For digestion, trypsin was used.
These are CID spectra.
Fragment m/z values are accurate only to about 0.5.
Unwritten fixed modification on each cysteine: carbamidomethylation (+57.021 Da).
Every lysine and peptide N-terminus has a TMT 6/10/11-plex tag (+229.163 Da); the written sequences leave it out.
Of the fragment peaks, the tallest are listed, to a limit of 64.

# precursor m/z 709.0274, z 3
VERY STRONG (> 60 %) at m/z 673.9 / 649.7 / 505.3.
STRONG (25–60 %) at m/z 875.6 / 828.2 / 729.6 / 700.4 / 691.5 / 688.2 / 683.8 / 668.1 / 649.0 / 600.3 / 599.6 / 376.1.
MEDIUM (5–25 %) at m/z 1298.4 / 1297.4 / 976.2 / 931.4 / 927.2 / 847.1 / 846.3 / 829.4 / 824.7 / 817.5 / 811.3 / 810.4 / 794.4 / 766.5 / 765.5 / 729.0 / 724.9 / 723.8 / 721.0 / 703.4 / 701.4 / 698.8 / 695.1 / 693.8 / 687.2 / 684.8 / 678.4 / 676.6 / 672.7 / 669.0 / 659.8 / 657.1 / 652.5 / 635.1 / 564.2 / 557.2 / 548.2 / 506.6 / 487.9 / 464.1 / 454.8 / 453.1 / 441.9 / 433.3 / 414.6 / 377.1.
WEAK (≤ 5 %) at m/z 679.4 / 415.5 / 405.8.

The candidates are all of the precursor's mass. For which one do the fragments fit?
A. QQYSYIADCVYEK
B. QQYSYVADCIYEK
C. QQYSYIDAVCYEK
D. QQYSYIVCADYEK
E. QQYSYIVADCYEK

Which one? C, QQYSYIDAVCYEK. b and y ions matched to peaks: 8 for A, 6 for B, 11 for C, 6 for D and 9 for E.

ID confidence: 99%
Marked peaks: 376.1: y1, 377.1: y1 isotope, 414.6: y4++, 464.1: y5++, 505.3: y2, 506.6: b6++, 557.2: y7++, 564.2: b7++, 599.6: b8++, 649.7: b9++, 668.1: y3, 669.0: y3 isotope, 695.1: y9++, 729.6: b10++ or y10-H2O++, 828.2: y4, 829.4: y4 isotope, 927.2: y5, 1297.4: b9